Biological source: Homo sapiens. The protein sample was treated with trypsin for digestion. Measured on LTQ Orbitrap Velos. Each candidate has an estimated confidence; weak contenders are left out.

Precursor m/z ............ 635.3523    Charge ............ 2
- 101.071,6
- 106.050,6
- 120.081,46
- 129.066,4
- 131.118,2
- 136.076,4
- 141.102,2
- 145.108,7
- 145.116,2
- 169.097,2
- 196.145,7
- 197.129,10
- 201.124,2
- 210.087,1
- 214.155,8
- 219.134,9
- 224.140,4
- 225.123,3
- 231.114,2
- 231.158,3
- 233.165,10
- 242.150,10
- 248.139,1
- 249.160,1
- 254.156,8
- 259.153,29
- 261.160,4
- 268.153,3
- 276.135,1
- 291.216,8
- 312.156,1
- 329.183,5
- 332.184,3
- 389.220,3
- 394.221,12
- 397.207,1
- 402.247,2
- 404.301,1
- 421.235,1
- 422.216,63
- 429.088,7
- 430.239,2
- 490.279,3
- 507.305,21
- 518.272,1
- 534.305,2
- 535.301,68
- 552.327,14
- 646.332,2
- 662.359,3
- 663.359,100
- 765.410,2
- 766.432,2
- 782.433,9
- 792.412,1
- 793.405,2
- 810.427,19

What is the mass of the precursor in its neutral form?
In daltons, 1268.690, from (m/z − 1.00728) × 2.

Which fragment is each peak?
101.071 immonium Q | 106.050 y1+ | 120.081 immonium F | 136.076 immonium Y | 145.108 cleaved tag | 201.124 y2-H2O+ | 214.155 internal IQ-CO | 219.134 y2+ | 231.158 a1+ | 233.165 internal FL-CO | 242.150 internal IQ | 248.139 internal QF-CO | 259.153 b1+ | 261.160 internal FL | 276.135 internal QF | 329.183 y3-H2O+ | 389.220 internal IQF | 394.221 a2+ | 422.216 b2+ | 507.305 a3+ | 518.272 b3-NH3+ | 535.301 b3+ | 646.332 b4-NH3+ | 663.359 b4+ | 782.433 a5+ | 792.412 b5-H2O+ | 793.405 b5-NH3+ | 810.427 b5+

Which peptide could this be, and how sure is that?
(+144.10)-NYIQFLQIS [0.99]

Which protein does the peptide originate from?
SH3 domain-containing protein 19 (SH3D19, Q5HYK7), residues 782 to 790.

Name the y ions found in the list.
y1 and y2.